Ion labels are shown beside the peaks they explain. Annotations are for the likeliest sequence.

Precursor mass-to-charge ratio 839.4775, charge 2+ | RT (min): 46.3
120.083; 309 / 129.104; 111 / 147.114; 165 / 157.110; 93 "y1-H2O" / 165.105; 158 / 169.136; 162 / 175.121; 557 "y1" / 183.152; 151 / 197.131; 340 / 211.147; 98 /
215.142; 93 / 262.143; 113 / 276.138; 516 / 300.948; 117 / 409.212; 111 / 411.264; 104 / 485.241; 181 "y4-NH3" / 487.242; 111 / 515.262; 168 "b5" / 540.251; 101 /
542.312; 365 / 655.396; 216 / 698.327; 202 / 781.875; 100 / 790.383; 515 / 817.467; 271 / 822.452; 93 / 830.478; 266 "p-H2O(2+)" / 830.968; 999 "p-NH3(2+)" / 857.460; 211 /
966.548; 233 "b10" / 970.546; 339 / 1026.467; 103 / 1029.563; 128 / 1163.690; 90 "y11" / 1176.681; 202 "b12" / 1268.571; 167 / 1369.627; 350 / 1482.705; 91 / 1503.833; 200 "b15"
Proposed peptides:
1. RTGAEIAGPIPLPTER	strong
PTMs: none | Chemical formula: C73H124N22O23 | Precursor error: +11.6 ppm | Matched intensity: 34% | Cleavages seen: 4 of 15 | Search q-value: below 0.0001 | Organism: Leuconostoc gelidum | Observed mass: 1676.940 Da
Probable second peptide in the scan: VPITNQDNVGTMFDK (2+), giving y1 147.114, b2 197.131, y2 262.143, y3 409.212, b4 411.264, y4 540.251, y6 698.327, y9 1026.467, y11 1268.571, y12 1369.627, y13 1482.705

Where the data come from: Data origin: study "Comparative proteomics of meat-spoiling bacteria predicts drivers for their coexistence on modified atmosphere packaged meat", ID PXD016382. Recorded for this sample: material: bacterial cells; medium: meat simulation medium; time: exponential growth phase. Proteins were subjected to digestion with trypsin. Instrument: Q Exactive HF-X; fragmentation: HCD.